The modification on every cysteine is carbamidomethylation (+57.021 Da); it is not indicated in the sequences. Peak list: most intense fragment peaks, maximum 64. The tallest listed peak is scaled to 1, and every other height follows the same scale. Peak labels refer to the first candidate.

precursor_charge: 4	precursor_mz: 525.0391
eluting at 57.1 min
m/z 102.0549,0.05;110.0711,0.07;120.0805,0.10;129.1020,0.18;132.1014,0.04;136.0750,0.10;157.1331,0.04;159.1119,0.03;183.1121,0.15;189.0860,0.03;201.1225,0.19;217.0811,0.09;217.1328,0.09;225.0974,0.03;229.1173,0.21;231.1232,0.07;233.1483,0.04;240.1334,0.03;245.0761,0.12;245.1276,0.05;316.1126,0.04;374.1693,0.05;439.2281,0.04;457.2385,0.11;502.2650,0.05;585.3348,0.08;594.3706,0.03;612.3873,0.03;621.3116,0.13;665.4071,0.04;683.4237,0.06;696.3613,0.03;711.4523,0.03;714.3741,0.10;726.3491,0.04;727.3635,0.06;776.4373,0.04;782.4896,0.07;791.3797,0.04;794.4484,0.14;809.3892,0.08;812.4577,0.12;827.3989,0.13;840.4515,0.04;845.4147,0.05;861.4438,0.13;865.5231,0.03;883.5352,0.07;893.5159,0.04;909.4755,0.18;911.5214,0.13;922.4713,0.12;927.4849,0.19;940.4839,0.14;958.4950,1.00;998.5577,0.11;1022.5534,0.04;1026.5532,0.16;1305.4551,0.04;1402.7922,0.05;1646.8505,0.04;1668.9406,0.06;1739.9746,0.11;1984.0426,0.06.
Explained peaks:
y1: 132.1014
y2: 233.1483
y4: 457.2385
y5: 585.3348
y6: 714.3741
y7: 861.4438
y8: 958.4950
y15: 1668.9406
y16: 1739.9746
y18: 1984.0426
b2: 229.1173
b7: 727.3635
b8: 840.4515
y4-H2O: 439.2281
y6-H2O: 696.3613
y8-H2O: 940.4839
b10-H2O: 1022.5534
a2: 201.1225
a8: 812.4577
int. ST: 189.0860
int. DE-CO: 217.0811
int. PF-CO: 217.1328
int. HS: 225.0974
int. DE: 245.0761
int. PF: 245.1276
int. DEA: 316.1126
int. PFE: 374.1693
int. PFEK: 502.2650
int. PFEKHS: 726.3491
E immonium: 102.0549
H immonium: 110.0711
F immonium: 120.0805
Call: LDEAAARLLSVPFEKHSTL
Confidence in the match: 0.98
Could also be: none close
Modifications: none | Theoretical neutral mass: 2096.1266 Da | Precursor error: +0.3 ppm | Bond coverage: 13 of 18 | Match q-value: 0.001 | Protein: 6-phosphogluconolactonase (Pgls, Q9CQ60) | Residues: 239-257 | Taxon: Mus musculus

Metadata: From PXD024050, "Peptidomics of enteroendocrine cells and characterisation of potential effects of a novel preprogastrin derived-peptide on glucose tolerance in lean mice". The biological source of the sample is Mus musculus. A protease was not used on the sample before the peptides were measured. Measurements were performed with Q Exactive as the instrument.